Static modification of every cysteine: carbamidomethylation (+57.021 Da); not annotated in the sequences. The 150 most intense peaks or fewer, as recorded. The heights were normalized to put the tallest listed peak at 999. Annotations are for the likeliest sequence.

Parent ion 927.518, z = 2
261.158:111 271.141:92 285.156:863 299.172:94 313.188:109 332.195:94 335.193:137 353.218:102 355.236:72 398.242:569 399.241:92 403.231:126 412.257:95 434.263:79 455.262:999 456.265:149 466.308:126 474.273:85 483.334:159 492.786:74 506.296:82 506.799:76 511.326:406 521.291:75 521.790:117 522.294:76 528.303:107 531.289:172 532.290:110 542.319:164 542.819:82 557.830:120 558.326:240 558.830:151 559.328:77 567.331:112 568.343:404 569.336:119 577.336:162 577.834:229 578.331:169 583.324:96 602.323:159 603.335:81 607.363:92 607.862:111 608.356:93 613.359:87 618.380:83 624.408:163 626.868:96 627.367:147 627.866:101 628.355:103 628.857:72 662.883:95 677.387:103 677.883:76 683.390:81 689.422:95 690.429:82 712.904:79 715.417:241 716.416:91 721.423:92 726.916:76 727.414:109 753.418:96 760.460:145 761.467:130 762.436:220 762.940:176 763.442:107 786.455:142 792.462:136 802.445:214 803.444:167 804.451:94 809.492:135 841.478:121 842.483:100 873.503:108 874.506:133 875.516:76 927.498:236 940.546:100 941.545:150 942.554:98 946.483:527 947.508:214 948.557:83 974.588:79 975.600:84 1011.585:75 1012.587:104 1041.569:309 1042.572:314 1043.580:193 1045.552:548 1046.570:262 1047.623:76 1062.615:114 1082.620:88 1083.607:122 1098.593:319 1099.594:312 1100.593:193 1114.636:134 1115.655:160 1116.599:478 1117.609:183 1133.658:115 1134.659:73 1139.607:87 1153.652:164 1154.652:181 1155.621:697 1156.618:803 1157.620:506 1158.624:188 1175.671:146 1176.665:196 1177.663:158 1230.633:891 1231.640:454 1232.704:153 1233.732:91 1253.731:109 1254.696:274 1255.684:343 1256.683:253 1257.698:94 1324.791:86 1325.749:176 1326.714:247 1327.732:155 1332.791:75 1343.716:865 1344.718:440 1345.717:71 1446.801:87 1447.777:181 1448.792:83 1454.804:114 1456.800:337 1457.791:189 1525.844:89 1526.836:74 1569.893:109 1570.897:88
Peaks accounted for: 455.26 = y4; 568.34 = y5; 715.42 = y6; 786.46 = y7; 946.48 = y8; 1045.55 = y9; 1116.60 = y10; 1230.63 = y11; 1343.72 = y12; 1456.80 = y13; 1569.89 = y14; 285.16 = b3; 398.24 = b4; 511.33 = b5; 624.41 = b6; 809.49 = b8; 721.42 = b7-17; 792.46 = b8-17; 299.17 = internal LNA; 332.20 = internal AFL; 355.24 = internal QLL; 412.26 = internal LLNA; 399.24 = b4 iso1; 456.27 = y4 iso1; 716.42 = y6 iso1; 1117.61 = y10 iso1; 1231.64 = y11 iso1; 1344.72 = y12 iso1; 1345.72 = y12 iso2; 1457.79 = y13 iso1; 1570.90 = y14 iso1
Best candidate: GVQLLLNAVCAFLPNPK
Match confidence: near certain, 99%
Modified residues: only the fixed ones | Elemental formula: C85H140N22O22S | Monoisotopic mass: 1853.0233 Da | Backbone bonds with an ion: 11 of 16 | Protein match: Elongation factor G 1 (fusA1, Q1D9P5) | Organism: Myxococcus xanthus | Neutral mass: 1853.021 Da

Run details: Sample organism: Myxococcus xanthus. The study asks how the diguanylate cyclase DmxA is recruited to the cell division site in Myxococcus xanthus and how its cytokinesis-timed c-di-GMP burst yields phenotypically similar daughter cells. Proximity labelling with miniTurbo-tagged baits (DmxA, FtsK) versus an sfGFP-miniTurbo control was used in cephalexin-treated cells to find divisome partners. The digest was prepared with trypsin. MS2 spectra: HCD, acquired on Orbitrap Exploris 480.